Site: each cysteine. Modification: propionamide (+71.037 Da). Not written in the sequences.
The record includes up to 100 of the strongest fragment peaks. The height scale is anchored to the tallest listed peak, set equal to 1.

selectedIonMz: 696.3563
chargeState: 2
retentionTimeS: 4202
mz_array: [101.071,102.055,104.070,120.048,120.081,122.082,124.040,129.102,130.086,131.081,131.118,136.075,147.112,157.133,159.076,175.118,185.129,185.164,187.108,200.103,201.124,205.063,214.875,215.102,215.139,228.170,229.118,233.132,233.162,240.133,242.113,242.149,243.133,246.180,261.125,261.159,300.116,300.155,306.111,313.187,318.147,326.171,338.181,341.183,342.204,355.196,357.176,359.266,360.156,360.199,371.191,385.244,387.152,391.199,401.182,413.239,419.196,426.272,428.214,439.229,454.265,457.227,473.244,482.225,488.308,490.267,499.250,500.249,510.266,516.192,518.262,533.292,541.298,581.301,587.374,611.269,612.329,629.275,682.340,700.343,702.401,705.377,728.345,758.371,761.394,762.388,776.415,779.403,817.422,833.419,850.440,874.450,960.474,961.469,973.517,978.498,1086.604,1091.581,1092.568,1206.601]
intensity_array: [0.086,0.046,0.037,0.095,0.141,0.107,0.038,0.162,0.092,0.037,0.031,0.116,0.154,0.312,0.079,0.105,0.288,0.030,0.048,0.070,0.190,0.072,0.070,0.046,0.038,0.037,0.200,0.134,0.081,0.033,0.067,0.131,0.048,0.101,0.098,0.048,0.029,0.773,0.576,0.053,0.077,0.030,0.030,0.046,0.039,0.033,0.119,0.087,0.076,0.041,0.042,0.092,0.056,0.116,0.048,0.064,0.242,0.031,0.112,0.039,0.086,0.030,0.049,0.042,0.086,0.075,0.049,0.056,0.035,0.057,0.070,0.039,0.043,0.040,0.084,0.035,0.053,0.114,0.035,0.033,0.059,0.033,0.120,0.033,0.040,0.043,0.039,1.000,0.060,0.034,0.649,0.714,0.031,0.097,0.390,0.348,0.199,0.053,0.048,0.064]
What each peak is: 147.112 is y1 +K | 246.180 is y2 +V | 359.266 is y3 +L | 488.308 is y4 +E | 587.374 is y5 +V | 702.401 is y6 +D | 817.422 is y7 +D | 874.450 is y8 +G | 973.517 is y9 +V | 1086.604 is y10 +L | 159.076 is b2 +TG | 306.111 is b3 +M[Oxidation] | 419.196 is b4 +L | 518.262 is b5 +V | 129.102 is y1-H2O | 130.086 is y1-NH3 | 228.170 is y2-H2O | 242.113 is b3-CH4SO | 355.196 is b4-CH4SO | 401.182 is b4-H2O | 454.265 is b5-CH4SO | 500.249 is b5-H2O | 131.081 is a2 | 391.199 is a4 | 490.267 is a5 | 318.147 is int(GM[Oxidation]L) | 342.204 is int(VEL) | 387.152 is int(VGDD) | 457.227 is int(DVEL) | 102.055 is imm E
Proposed sequence: TGM[Oxidation]LVGDDVELVK
Conf.: confident
Modifications: oxidation on M3
Chemical formula: C59H102N14O22S
Theoretical neutral mass: 1390.7014 Da
Share of listed intensity explained: 34%
Cleavages seen: 11 of 12
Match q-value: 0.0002
Precursor neutral mass: 1390.698 Da

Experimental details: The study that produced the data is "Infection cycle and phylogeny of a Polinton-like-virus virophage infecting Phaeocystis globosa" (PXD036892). Experimental condition: method: Q Exactive HF. Digestion of the proteins employed trypsin. Peptides were fragmented with HCD.